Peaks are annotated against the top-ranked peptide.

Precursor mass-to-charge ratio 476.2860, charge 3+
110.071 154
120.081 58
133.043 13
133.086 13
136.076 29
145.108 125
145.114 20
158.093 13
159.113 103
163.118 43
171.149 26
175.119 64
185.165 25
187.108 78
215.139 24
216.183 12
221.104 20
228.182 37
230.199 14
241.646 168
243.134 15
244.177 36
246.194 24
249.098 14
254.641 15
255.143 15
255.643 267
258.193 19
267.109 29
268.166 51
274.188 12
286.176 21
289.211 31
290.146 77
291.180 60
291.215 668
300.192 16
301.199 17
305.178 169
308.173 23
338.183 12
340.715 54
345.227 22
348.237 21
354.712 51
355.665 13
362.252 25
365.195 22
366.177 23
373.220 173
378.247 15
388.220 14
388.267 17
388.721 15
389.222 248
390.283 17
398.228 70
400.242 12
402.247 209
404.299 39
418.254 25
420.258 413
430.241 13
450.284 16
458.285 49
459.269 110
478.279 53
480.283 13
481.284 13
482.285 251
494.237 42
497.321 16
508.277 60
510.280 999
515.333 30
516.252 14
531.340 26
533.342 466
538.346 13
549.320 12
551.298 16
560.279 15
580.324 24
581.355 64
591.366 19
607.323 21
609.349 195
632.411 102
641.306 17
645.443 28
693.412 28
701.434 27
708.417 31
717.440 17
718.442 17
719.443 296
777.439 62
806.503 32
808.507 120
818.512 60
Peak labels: y1 (291.215), y2 (420.258), y3 (533.342), y4 (632.411), y5 (719.443), y6 (818.512), b1 (244.177), b2 (373.220), b3 (510.280), b3^2+ (255.643), b4 (609.349), b4^2+ (305.178), b5 (708.417), b5^2+ (354.712), b6^2+ (398.228), y1-NH3 (274.188), y2-H2O (402.247), y3-H2O (515.333), y5-H2O (701.434), y7-H2O^2+ (450.284), b6-H2O (777.439), b6-H2O^2+ (389.222), a1 (216.183), a2 (345.227), a3 (482.285), a4 (581.355), internal-VS-CO (159.113), internal-VS (187.108), internal-LE-CO (215.139), internal-LE (243.134), internal-EH-H2O (249.098), internal-EH (267.109), internal-VVS-H2O (268.166), internal-VVS (286.176), internal-SVL (300.192), internal-EHV (366.177), immonium H (110.071), whole tag (145.108)
Leading candidate: [iTRAQ4plex]-VEHVVSVLEK[iTRAQ4plex]
Estimated probability: 99%
Other contenders: -
Mods: an iTRAQ 4-plex tag on the N-terminus and an iTRAQ 4-plex tag on K10; Precursor error: -5.1 ppm; Bond coverage: 9 of 9; From protein: UDP-glucose:glycoprotein glucosyltransferase 1 (Uggt1, Q6P5E4); Location: 586-595; Taxon: Mus musculus; Measured neutral mass: 1425.836 Da; Stretches of unproven order: none

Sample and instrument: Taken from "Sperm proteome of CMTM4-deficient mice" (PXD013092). Taxonomy: Mus musculus. Sample details: material: sperm; itraq mix: Cmtm4 knockout and wild type. Digestion enzyme: trypsin. Run on Q Exactive.